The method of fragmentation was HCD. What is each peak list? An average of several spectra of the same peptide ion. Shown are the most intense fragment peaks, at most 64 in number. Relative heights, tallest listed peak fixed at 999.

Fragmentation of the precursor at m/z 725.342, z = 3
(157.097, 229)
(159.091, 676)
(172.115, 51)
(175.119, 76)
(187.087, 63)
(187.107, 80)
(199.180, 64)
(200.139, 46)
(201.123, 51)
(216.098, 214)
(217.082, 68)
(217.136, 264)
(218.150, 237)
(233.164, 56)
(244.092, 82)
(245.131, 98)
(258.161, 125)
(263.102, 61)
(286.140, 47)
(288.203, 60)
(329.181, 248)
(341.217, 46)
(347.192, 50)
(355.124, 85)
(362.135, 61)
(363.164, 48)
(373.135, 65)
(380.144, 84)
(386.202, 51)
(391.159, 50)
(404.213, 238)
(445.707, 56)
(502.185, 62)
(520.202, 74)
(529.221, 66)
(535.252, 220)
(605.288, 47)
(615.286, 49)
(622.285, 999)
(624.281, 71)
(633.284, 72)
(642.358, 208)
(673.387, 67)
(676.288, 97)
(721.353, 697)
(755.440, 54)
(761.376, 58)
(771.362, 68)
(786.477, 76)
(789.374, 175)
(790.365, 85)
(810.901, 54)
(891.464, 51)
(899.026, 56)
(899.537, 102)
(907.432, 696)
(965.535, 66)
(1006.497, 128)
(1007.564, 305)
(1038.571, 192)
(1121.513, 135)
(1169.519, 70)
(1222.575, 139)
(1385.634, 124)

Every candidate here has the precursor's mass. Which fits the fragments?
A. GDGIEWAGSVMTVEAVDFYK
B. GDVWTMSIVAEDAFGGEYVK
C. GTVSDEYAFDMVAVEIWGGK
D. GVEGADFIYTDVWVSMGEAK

D: GVEGADFIYTDVWVSMGEAK. Looking at matched b and y ions, we get 0 for A, 0 for B, 0 for C and 16 for D.

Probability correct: 0.99
What each peak is: 622.285 y6; 721.353 y7; 907.432 y8; 159.091 W immonium; 329.181 y3-H2O; 404.213 y4; 218.150 y2; 157.097 b2; 535.252 y5; 789.374 b8; 1222.575 y11; 1121.513 y10; 1006.497 y9; 1385.634 y12; 676.288 b7; 790.365 b8 isotope; 380.144 int(YTD); 244.092 int(GAD); 187.107 int(VS); 771.362 b8-H2O; 217.082 int(TD); 529.221 b6; 373.135 int(EGAD); 263.102 int(DF); 362.135 int(YTD-H2O); 761.376 a8; 445.707 y8-NH3++; 201.123 y2-NH3; 386.202 y4-H2O; 347.192 y3; 391.159 int(GADF); 286.140 b3; 200.139 y2-H2O